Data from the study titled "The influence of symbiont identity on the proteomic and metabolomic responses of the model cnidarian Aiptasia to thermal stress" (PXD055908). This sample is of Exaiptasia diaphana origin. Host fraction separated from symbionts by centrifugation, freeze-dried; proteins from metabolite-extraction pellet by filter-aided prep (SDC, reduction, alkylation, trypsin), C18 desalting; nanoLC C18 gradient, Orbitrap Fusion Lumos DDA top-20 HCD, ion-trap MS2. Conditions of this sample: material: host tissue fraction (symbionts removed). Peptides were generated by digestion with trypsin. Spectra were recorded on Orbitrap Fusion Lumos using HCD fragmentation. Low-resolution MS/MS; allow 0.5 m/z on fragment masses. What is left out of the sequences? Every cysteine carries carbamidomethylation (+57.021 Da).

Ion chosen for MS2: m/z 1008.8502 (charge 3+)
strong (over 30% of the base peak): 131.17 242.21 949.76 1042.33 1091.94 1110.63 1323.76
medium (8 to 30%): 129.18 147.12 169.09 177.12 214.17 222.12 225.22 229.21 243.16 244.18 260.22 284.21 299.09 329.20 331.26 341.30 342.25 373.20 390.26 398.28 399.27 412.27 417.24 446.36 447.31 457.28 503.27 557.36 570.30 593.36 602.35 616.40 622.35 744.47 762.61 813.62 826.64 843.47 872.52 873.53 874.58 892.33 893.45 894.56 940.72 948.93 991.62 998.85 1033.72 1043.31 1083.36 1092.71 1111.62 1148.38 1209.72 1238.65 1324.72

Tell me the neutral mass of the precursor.
3023.529 Da, which is the difference m/z − 1.00728 multiplied by 3.

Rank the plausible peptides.
1. LQVNDCIVSVNGTTTVNVTHQQAVDALK, high, 99%

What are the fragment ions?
[(129.18, "y1-H2O+"), (147.12, "y1+"), (214.17, "a2+"), (225.22, "b2-NH3+"), (242.21, "b2+"), (260.22, "y2+"), (331.26, "y3+"), (341.30, "b3+"), (446.36, "y4+"), (570.30, "b5+"), (616.40, "y6+"), (744.47, "y7+"), (762.61, "y14++"), (843.47, "b7+"), (872.52, "y8+"), (892.33, "y17++"), (948.93, "y18++ or b18-H2O++"), (991.62, "y9-H2O+"), (998.85, "y19++"), (1042.33, "y20++"), (1091.94, "y21++"), (1110.63, "y10+"), (1148.38, "y22++"), (1209.72, "y11+"), (1323.76, "y12+"), (1324.72, "y12+ isotope")]

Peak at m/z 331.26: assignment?
Identity of m/z 331.26: y3+ - the last 3 residues (ALK), charge 1+.

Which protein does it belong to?
Disks large homolog 1-like (A0A913WR25), residues 203 to 230; number of other genes with the same peptide: 3.

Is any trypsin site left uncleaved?
Count: 0.